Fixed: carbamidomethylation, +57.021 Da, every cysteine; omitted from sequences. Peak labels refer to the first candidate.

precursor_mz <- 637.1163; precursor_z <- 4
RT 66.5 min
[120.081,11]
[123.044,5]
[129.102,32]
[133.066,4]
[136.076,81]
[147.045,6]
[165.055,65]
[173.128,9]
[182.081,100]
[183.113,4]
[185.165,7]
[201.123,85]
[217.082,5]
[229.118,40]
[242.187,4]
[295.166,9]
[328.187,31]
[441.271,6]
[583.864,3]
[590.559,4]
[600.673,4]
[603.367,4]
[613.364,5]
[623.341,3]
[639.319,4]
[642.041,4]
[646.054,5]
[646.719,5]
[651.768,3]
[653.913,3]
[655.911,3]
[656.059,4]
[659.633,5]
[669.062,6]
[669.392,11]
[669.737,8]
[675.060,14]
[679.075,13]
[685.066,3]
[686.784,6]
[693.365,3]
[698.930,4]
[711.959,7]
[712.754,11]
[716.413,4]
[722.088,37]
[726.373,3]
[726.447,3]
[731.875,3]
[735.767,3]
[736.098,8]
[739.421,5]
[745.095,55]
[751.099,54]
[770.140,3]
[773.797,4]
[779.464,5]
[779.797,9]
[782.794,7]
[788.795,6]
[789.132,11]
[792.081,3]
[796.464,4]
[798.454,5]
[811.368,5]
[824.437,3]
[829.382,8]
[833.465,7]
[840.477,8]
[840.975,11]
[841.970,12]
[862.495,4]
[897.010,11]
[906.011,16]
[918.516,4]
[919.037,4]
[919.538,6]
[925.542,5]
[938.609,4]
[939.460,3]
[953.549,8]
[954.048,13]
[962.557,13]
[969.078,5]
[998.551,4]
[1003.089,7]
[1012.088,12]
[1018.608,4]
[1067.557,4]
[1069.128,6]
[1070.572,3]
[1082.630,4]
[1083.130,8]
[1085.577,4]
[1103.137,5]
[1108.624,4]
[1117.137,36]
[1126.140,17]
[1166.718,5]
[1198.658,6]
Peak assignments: 182.081 -> y1+, 295.166 -> y2+, 229.118 -> b2+, 328.187 -> b3+, 441.271 -> b4+, 925.542 -> b8+, 1166.718 -> b10+, 583.864 -> b10++, 711.959 -> b12++, 679.075 -> b18+++, 1082.630 -> b19++, 722.088 -> b19+++, 1126.140 -> b20++, 751.099 -> b20+++, 788.795 -> b21+++, 779.464 -> b7-NH3+, 1117.137 -> b20-H2O++, 201.123 -> a2+, 217.082 -> ES internal, 242.187 -> IK internal, 136.076 -> immonium Y, 789.132 -> b21+++ isotope, 1083.130 -> b19++ isotope
Match: DIVIKNLEKIKKPRSSNAESLY
How sure: 0.90
PTMs: none
Elemental formula: C113H193N31O35
Theoretical neutral mass: 2544.4275 Da
Precursor error: +3.4 ppm
Share of listed intensity explained: 49%
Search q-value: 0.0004
Source protein: Proteasome activator complex subunit 3 isoform X1 (LOC113498463, A0A7E5W0X8)

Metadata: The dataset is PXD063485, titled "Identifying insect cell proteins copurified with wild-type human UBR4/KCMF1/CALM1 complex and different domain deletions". This one is from Trichoplusia ni. Conditions of this sample: strain: High Five cells; material: purified recombinant human UBR4/KCMF1/CALM1 complex with copurified insect proteins; extract: HisTrap affinity and size-exclusion purification. For digestion, Asp-N was used. The spectra come from Orbitrap Exploris 480, and fragmentation was by HCD.